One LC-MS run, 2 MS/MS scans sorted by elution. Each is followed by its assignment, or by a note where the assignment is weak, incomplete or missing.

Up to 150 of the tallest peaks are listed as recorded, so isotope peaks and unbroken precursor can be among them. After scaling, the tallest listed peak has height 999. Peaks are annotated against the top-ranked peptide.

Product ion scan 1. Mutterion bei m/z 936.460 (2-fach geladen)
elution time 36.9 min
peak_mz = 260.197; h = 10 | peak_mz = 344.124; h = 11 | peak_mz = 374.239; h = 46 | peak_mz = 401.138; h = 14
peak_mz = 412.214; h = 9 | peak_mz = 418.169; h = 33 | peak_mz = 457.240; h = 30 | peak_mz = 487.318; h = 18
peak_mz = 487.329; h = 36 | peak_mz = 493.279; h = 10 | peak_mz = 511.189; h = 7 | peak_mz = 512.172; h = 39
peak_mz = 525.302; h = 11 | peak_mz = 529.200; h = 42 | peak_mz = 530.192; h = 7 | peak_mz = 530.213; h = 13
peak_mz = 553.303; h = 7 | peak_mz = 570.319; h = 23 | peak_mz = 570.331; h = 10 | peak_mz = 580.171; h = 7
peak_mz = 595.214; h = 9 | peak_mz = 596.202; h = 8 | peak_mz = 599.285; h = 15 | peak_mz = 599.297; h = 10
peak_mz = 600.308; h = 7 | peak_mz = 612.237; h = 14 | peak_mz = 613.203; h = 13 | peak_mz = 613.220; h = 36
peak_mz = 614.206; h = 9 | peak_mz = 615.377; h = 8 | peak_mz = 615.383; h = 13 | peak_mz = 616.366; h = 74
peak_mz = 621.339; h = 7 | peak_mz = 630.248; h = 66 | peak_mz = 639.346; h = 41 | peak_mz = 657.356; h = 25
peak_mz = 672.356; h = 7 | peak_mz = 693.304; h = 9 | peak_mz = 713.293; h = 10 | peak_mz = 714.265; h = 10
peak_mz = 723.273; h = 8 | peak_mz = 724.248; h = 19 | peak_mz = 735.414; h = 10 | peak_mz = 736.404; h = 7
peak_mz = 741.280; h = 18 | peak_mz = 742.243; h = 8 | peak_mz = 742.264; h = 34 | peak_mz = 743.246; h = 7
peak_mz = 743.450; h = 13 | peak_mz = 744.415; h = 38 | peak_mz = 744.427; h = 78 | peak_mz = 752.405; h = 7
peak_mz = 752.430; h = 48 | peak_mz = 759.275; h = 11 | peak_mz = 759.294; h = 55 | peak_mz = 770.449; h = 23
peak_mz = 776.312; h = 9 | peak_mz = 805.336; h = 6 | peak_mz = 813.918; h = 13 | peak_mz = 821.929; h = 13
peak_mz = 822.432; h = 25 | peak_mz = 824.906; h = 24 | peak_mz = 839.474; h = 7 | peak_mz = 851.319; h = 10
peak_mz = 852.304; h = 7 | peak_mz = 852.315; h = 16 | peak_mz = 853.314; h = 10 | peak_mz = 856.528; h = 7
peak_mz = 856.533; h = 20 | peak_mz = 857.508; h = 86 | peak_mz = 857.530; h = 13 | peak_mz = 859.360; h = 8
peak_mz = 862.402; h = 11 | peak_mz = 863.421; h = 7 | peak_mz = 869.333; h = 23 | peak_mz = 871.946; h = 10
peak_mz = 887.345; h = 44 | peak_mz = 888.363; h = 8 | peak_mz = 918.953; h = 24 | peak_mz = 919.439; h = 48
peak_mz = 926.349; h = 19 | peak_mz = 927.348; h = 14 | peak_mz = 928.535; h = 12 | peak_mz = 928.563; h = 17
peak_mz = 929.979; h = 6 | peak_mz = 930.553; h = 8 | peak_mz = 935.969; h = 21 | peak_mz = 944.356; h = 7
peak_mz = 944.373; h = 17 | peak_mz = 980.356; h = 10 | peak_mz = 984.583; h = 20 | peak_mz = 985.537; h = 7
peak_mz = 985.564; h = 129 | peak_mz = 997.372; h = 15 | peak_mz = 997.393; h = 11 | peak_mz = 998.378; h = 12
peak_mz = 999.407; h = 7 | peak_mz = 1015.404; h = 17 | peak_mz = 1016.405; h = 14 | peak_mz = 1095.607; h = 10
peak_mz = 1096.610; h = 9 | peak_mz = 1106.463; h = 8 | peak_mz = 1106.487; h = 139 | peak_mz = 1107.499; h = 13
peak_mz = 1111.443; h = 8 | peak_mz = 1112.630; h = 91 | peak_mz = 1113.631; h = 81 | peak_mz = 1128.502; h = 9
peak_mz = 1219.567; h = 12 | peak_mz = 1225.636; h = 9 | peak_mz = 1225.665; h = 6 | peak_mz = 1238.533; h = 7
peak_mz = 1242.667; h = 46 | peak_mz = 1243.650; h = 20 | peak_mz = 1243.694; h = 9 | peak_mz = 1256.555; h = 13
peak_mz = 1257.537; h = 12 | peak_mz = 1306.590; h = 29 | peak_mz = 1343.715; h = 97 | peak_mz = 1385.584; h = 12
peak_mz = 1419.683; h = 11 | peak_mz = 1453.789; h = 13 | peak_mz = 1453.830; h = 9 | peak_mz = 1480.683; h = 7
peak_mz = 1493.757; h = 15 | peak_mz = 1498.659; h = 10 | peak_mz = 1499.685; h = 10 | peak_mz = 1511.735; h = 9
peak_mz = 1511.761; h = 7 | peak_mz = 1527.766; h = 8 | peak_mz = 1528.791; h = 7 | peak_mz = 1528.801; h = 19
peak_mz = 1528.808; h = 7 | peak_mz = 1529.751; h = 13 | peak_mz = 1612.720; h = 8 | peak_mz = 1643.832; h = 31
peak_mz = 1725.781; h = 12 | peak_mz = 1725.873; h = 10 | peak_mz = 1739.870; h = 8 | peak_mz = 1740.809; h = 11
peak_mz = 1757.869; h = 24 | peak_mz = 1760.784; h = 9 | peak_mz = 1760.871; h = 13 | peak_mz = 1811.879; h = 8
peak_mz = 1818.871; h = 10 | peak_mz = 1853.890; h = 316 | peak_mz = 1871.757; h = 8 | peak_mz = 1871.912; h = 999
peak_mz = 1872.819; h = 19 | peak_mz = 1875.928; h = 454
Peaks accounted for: p+ = 1871.912, y9+ = 985.564, y12+ = 1343.715, y7+ = 857.508, y6+ = 744.427, y5+ = 616.366, b6+ = 630.248, b7+ = 759.294, y11+ = 1242.667, y3+ = 374.239, b8+ = 887.345, b5+ = 529.200, b5-NH3+ = 512.172, y4+ = 487.329, b6-NH3+ = 613.220, b7-NH3+ = 742.264, y15++ 13C = 822.432, y16+ = 1757.869, b8-H2O+ = 869.333, b9-H2O+ = 926.349, y14+ = 1528.801, b7-H2O+ = 741.280, b10+ = 1015.404, b9+ = 944.373, b10+ 13C = 1016.405, b9-H2O+ 13C = 927.348, b4+ = 401.138, b6-H2O+ = 612.237, y15++ = 821.929, b12+ = 1256.555, y13-H2O+ = 1453.789, b13+ = 1385.584, b16+ = 1725.781, y8+ = 928.535, b3+ = 344.124, y16-NH3+ = 1740.809, b10-H2O+ = 997.393, y2+ = 260.197, y9++ = 493.279, b14+ = 1498.659, b11+ = 1128.502, y11-NH3+ = 1225.636, y16-H2O+ = 1739.870, b11-NH3+ = 1111.443, b15+ = 1612.720, y14-NH3+ = 1511.761, y12++ = 672.356, b5-H2O+ = 511.189, b14-H2O+ = 1480.683, b12-H2O+ = 1238.533, y13++ = 736.404
What it could be:
1. NDNGQTEQGALQQ[Deamidated]LNIK (confidence 60%)
2. NDNGQTEQGALQ[Deamidated]QLNIK (confidence 40%)
The fragments leave the site open.

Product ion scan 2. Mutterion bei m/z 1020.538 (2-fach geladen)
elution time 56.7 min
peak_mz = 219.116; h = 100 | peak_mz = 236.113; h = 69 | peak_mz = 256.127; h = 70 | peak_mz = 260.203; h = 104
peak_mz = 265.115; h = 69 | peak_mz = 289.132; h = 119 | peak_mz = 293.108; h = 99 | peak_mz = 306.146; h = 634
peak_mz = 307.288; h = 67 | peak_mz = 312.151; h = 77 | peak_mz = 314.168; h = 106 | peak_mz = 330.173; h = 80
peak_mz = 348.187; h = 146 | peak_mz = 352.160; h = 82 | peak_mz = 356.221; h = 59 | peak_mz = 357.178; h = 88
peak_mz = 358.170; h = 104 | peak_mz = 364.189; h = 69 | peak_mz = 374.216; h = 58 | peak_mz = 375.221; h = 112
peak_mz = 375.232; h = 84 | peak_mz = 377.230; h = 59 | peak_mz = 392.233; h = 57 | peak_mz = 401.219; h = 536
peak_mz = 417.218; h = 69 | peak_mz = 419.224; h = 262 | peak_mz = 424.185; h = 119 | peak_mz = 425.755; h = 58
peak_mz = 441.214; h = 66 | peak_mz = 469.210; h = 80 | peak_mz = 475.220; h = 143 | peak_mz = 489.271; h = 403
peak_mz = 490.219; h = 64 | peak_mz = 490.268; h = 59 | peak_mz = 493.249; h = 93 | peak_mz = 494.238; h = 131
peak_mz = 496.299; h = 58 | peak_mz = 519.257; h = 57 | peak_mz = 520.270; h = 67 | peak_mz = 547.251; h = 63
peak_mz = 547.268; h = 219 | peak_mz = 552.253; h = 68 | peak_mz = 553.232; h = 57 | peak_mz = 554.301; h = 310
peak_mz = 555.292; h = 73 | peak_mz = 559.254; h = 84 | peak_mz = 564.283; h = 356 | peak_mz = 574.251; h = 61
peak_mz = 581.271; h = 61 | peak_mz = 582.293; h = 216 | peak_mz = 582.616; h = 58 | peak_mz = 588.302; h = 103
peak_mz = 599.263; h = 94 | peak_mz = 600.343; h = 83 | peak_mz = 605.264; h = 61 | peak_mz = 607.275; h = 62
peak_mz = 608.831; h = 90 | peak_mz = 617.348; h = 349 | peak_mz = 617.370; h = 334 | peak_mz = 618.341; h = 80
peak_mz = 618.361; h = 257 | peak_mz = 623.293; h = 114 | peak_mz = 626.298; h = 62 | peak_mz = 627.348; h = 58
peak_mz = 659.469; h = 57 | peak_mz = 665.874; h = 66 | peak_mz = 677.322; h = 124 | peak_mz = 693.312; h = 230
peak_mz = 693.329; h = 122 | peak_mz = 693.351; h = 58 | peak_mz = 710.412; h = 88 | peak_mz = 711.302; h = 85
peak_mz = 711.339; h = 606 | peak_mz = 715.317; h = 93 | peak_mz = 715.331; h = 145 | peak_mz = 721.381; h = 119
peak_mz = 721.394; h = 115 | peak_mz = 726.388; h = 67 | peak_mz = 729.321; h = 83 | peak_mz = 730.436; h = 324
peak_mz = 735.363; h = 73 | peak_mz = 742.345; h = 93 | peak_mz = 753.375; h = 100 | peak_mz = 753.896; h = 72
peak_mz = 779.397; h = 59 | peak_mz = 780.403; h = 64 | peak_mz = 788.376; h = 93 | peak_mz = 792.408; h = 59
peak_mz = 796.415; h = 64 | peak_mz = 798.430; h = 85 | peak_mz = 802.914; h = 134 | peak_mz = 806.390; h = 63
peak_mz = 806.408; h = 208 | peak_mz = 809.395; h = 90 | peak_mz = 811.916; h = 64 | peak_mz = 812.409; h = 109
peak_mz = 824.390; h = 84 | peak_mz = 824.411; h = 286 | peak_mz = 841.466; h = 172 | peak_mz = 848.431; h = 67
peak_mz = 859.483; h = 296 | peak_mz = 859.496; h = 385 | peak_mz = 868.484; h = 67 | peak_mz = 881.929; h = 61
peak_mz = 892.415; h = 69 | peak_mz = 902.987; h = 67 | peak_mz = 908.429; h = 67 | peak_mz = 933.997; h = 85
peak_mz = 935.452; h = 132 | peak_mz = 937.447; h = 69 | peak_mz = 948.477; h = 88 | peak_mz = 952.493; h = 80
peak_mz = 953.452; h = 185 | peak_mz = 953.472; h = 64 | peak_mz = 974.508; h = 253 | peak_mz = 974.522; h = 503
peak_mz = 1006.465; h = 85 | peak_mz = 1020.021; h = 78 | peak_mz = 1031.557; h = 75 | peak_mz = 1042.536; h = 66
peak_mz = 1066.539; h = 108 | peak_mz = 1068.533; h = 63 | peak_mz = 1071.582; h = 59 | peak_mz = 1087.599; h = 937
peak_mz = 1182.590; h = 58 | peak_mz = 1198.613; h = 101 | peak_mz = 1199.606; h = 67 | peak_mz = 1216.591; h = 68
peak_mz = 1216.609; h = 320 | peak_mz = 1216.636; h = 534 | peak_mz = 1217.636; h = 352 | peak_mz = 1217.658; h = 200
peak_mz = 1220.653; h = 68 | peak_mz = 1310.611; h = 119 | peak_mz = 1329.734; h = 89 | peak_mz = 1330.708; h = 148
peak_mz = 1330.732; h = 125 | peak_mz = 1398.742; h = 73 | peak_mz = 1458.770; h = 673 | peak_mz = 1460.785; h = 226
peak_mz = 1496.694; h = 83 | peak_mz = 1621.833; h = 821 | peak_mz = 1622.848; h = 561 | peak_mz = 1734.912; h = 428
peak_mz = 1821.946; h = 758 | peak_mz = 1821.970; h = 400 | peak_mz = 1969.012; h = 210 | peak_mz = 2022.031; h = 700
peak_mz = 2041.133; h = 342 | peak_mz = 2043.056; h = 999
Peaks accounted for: y9+ = 1087.599, y13+ = 1621.833, y15+ = 1821.946, y12+ = 1458.770, b3+ = 306.146, b6+ = 711.339, y13+ 13C = 1622.848, b4-H2O+ = 401.219, y10+ = 1216.636, y8+ = 974.522, y14+ = 1734.912, y4+ = 489.271, b5-H2O+ = 564.283, y10+ 13C = 1217.636, y5+ = 617.370, y6+ = 730.436, a5+ = 554.301, y7+ = 859.483, b7+ = 824.411, b4+ = 419.224, b5+ = 582.293, y16+ = 1969.012, b7-H2O+ = 806.408, b8+ = 953.452, y7-H2O+ = 841.466, y13-NH3++ = 802.914, b8-H2O+ = 935.452, y11+ 13C = 1330.732, b6-H2O+ = 693.329, y12-NH3++ = 721.381, b11+ = 1310.611, y3+ = 375.221, b9+ = 1066.539, int. KND = 358.170, y10-H2O+ = 1198.613, b2+ = 219.116, y10++ = 608.831, y11+ = 1329.734, y5-NH3+ = 600.343, int. SLY = 364.189, b15-H2O++ = 881.929
What it could be:
1. AFSLYELELDQ[Deamidated]IKNDLK (confidence 99%)

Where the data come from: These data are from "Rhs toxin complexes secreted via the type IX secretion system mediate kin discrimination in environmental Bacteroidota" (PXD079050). The sample originates from Chryseobacterium nematophagum. Conditions of this sample: material: culture supernatant (secreted proteins); genotype: wild type; time: overnight culture; extract: TCA precipitation. The digesting enzyme was trypsin. Recorded on timsTOF HT.